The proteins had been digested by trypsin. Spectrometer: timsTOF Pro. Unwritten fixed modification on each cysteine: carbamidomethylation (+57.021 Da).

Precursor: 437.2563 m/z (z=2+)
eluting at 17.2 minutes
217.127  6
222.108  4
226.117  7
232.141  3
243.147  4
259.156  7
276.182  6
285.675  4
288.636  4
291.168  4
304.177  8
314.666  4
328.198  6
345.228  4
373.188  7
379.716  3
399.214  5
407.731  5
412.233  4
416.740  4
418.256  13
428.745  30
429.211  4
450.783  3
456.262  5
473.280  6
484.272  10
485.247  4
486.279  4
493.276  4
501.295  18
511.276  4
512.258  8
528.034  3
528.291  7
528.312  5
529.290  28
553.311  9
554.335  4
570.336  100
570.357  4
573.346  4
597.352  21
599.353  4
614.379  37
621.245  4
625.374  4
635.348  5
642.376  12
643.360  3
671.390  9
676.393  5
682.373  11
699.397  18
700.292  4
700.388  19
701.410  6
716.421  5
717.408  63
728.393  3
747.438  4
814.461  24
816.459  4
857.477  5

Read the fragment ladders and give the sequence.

The neutral mass is 872.498 Da for the 2+ precursor at m/z 437.2563.

y series (read from the C-terminus; start 19.018, water plus a proton):
y2 232.141: +213.123 = possibly G + R, or N + V
y3 345.228: +113.087 = L/I
y4 473.280: +128.052 = Q
y5 570.336: +97.056 = P
y6 717.408: +147.072 = F
The last y ion falls 156.10 short of MH+, which corresponds to R

b-ion series, N-terminus onward, starting at 1.007 (a proton):
b2 304.177: +303.170 = possibly F + R
b4 529.290: +225.113 = possibly P + Q
b5 642.376: +113.086 = L/I
b6 699.397: +57.021 = G
From: last b ion; to: whole peptide (MH+ - H2O); difference: 156.10 = R

The peptide in the match is RFPQLGR, at 872.498 Da by calculation. The steps do not tell L from I, so the letters chosen there are not shown by the ladders.

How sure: 99%
Marked peaks: 232.141 -> y2; 276.182 -> a2; 285.675 -> y5^2; 304.177 -> b2; 328.198 -> y3-NH3; 345.228 -> y3; 373.188 -> int FPQ; 428.745 -> prec-NH3^2; 456.262 -> y4-NH3; 473.280 -> y4; 501.295 -> a4; 511.276 -> b4-H2O; 512.258 -> b4-NH3; 529.290 -> b4; 553.311 -> y5-NH3; 570.336 -> y5; 614.379 -> a5; 642.376 -> b5; 682.373 -> b6-NH3; 699.397 -> b6; 700.388 -> y6-NH3; 717.408 -> y6